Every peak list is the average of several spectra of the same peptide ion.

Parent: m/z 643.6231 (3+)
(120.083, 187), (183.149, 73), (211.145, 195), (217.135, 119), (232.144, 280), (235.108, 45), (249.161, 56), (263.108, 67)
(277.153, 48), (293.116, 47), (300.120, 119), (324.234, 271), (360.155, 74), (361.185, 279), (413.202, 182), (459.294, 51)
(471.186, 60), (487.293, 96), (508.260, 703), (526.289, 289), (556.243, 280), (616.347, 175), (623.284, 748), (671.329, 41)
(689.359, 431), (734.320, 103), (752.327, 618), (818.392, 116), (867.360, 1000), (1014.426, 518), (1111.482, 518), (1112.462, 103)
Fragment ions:
232.144: y2
361.185: y3
508.260: y4
623.284: y5
752.327: y6
867.360: y7
1014.426: y8
1111.482: y9
556.243: y9^2
300.120: b3
413.202: b4
526.289: b5
689.359: b6
818.392: b7
734.320: y6-H2O
671.329: b6-H2O
183.149: PL-CO internal
211.145: PL internal
235.108: FD-CO internal
249.161: LY-CO internal
263.108: FD internal
277.153: LY internal
293.116: YE internal
324.234: PLL internal
360.155: PFD internal
487.293: PLLY internal
616.347: PLLYE internal
120.083: imm. F
Assignment: SDPLLYEPFDEDFEGR, probability 99%
Share of listed intensity explained: 96%
Bond coverage: 12 of 15
Residues the ladder does not order: S1-P3, G15-R16

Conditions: Species sampled: Zea mays. Fragmentation: CID.